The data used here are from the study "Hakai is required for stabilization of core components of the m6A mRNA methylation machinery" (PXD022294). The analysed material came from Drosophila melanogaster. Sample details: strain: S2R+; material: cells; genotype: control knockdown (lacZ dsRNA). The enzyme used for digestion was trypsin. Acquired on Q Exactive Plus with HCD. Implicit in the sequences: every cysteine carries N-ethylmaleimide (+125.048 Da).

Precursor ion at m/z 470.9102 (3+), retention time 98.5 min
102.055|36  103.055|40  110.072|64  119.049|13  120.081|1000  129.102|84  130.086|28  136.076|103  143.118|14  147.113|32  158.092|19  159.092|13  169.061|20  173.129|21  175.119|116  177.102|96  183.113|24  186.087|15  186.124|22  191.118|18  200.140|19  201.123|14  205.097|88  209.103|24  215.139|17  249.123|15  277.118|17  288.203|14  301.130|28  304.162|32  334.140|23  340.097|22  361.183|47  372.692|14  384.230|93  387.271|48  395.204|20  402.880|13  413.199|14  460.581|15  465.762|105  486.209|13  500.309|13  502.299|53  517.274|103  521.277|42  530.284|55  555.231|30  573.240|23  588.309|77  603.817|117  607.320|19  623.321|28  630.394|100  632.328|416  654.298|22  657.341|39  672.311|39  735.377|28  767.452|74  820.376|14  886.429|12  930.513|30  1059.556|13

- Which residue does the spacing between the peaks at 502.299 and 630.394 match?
  A difference of 128.095 is observed; it matches lysine (K), residue mass 128.095.

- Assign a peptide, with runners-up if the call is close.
  #1 FGFEYHKDVIR | 0.99

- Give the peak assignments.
  - imm. E, 102.055
- imm. H, 110.072
- imm. F, 120.081
- imm. Y, 136.076
- y1-NH3, 158.092
- y1, 175.119
- a2, 177.102
- b2, 205.097
- internal-FE-CO, 249.123
- internal-FE, 277.118
- y2, 288.203
- internal-YH, 301.130
- internal-GFE, 334.140
- y6++, 384.230
- y3, 387.271
- y9+++, 402.880
- y7++, 465.762
- y4, 502.299
- y8-H2O++, 521.277
- y8++, 530.284
- y9++, 603.817
- y10-H2O++, 623.321
- y5, 630.394
- y10++, 632.328
- y6, 767.452
- y7, 930.513
- y8, 1059.556